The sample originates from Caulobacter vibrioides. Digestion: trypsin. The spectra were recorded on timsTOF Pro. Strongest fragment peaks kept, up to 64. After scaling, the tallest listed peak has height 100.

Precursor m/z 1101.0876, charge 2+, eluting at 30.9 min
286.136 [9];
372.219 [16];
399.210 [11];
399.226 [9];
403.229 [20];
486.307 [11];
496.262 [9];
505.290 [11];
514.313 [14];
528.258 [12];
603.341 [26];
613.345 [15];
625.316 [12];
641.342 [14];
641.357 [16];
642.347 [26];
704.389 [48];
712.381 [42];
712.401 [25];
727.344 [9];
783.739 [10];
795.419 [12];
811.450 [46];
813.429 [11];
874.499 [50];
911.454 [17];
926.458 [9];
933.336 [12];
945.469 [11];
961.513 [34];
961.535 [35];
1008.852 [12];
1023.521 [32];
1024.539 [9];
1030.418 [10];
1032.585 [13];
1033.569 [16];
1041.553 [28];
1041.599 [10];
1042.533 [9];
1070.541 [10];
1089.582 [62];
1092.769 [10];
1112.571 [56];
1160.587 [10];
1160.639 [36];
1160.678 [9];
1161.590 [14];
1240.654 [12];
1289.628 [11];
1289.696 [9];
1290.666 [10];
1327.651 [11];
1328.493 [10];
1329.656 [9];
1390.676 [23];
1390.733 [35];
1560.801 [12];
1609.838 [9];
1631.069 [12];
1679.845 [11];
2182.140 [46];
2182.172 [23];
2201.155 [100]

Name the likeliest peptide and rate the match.
1. LDAVLEAVTEAGASGLTVTEVR (prob. 98%)

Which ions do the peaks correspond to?
b4 (399.226); y3 (403.229); y5 (603.341); b6 (641.357); y6 (704.389); b7 (712.381); b8 (811.450); y8 (874.499); y9 (961.535); b10-18 (1023.521); y10 (1032.585); b10 (1041.553); y11 (1089.582); b11 (1112.571); y12 (1160.639); b13 (1240.654); b14 (1327.651); y14 (1390.733); y16 (1560.801); precursor (2201.155)

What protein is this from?
Nitrogen regulatory protein P-II (CA606_12310, A0A290MLU8), residues 13 to 34.

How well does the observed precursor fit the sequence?
With a calculated m/z of 1101.0866, the error comes to +0.9 ppm.